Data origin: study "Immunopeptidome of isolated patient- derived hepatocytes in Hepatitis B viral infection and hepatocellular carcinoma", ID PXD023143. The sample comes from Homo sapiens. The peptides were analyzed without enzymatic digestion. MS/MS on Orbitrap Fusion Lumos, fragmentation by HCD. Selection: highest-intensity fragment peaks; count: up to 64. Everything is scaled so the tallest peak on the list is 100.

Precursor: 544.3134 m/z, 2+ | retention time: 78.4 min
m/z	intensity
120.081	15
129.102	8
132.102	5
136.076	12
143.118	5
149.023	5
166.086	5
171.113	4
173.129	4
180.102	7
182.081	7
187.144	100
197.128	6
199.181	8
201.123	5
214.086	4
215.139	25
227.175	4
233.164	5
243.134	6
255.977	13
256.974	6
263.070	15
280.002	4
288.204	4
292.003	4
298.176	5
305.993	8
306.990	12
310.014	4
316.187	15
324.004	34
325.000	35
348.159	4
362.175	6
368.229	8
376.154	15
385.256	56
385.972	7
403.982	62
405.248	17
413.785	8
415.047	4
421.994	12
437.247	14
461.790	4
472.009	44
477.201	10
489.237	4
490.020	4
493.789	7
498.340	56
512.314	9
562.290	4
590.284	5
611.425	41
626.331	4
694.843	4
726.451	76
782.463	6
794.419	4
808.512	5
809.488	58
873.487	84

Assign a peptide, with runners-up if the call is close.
{"TLM(ox)DILPRI": "confident"}

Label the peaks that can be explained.
y1 (132.102) | a2 (187.144) | b2-H2O (197.128) | internal-IL-CO (199.181) | b2 (215.139) | internal-IL (227.175) | internal-M(ox)D (263.070) | y2 (288.204) | b3-CH4SO (298.176) | b3 (362.175) | y3-NH3 (368.229) | internal-LM(ox)D (376.154) | y3 (385.256) | y7-CH4SO^2 (405.248) | y7^2 (437.247) | y8-CH4SO^2 (461.790) | b4 (477.201) | internal-LM(ox)DI (489.237) | y8^2 (493.789) | y4 (498.340) | precursor-CH4SO^2 (512.314) | a5 (562.290) | b5 (590.284) | y5 (611.425) | y6 (726.451) | y7-CH4SO (809.488) | y7 (873.487)

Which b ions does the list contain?
b2, b3, b4 and b5.

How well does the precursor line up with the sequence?
Theoretical m/z = 544.3126, thus error = +1.4 ppm.

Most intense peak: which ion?
Assignment for m/z 187.144: a2, i.e. the first 2 residues (TL), charge 1+, minus CO.

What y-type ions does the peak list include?
y1, y2, y3, y4, y5, y6, y7 and y8.